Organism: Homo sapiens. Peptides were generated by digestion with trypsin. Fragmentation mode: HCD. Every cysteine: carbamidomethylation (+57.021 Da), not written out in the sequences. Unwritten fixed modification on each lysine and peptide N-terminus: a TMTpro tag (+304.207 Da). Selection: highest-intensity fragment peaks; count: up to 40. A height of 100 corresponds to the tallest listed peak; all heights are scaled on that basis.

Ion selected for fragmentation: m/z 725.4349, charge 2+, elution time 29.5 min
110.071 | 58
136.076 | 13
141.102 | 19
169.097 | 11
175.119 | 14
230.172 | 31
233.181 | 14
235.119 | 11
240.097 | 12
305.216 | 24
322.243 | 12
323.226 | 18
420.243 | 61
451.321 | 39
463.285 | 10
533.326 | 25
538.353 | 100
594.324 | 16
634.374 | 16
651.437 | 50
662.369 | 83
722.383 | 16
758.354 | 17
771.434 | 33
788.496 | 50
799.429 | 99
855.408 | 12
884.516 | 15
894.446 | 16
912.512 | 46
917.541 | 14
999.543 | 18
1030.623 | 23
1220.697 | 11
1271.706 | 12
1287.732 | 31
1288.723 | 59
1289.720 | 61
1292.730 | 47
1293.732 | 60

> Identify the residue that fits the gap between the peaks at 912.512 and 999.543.
The gap amounts to 87.031; the matching residue is serine (S) at residue mass 87.032.

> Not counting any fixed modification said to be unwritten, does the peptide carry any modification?
No.

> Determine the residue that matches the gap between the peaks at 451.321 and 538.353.
The difference is 87.032, which corresponds to serine (S), residue mass 87.032.

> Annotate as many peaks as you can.
451.32 [y1 +K]; 538.35 [y2 +S]; 651.44 [y3 +L]; 788.50 [y4 +H]; 917.54 [y5 +E]; 1030.62 [y6 +L]; 420.24 [b1 +D]; 533.33 [b2 +L]; 662.37 [b3 +E]; 799.43 [b4 +H]; 912.51 [b5 +L]; 999.54 [b6 +S]; 634.37 [a3]; 771.43 [a4]; 884.52 [a5]; 110.07 [imm(H)]; 305.22 [tag ion]

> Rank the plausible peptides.
DLEHLSK (very strong)

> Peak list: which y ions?
y1, y2, y3, y4, y5 and y6.

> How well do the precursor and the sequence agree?
Theoretical m/z = 725.4315, thus error = +4.7 ppm.

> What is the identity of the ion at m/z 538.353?
It is y2 at m/z 538.353: the last 2 residues (SK), charge 1+.